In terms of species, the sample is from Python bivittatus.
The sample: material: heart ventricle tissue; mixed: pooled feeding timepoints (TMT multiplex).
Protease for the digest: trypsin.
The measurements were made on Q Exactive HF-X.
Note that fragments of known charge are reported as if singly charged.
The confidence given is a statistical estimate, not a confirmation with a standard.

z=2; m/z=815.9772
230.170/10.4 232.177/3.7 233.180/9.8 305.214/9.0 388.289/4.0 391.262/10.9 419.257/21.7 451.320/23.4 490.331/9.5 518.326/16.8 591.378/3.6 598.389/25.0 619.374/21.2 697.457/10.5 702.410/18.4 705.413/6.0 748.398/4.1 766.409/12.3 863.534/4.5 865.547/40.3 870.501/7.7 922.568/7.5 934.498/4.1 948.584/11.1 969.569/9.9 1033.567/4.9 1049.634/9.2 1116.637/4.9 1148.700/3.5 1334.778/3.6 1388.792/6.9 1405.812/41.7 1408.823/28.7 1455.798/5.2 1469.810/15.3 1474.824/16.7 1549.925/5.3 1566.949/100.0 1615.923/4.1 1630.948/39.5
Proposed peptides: {"[TMTpro]-NVTM[Oxidation]PAVFK[TMTpro]": "99%"}
Modifications: a TMTpro tag on the N-terminus, oxidation on M4 and a TMTpro tag on K9; Molecular formula: C62[13C]14H125N13[15N]4O19S; Error: -0.7 ppm; Explained intensity: 54%; Neutral mass: 1629.940 Da
Peak labels:
230.170/10.4[?] 232.177/3.7[?] 233.180/9.8[?] 305.214/9.0[intact tag] 388.289/4.0[?] 391.262/10.9[a1] 419.257/21.7[b1] 451.320/23.4[y1] 490.331/9.5[a2] 518.326/16.8[b2] 591.378/3.6[a3] 598.389/25.0[y2] 619.374/21.2[b3] 697.457/10.5[y3] 702.410/18.4[b4-CH4SO] 705.413/6.0[?] 748.398/4.1[b4-H2O] 766.409/12.3[b4] 863.534/4.5[?] 865.547/40.3[y5] 870.501/7.7[b6-CH4SO] 922.568/7.5[?] 934.498/4.1[b6] 948.584/11.1[y6-CH4SO] 969.569/9.9[b7-CH4SO] 1033.567/4.9[b7] 1049.634/9.2[y7-CH4SO] 1116.637/4.9[b8-CH4SO] 1148.700/3.5[y8-CH4SO] 1334.778/3.6[?] 1388.792/6.9[?] 1405.812/41.7[?] 1408.823/28.7[?] 1455.798/5.2[?] 1469.810/15.3[?] 1474.824/16.7[?] 1549.925/5.3[?] 1566.949/100.0[?] 1615.923/4.1[?] 1630.948/39.5[precursor]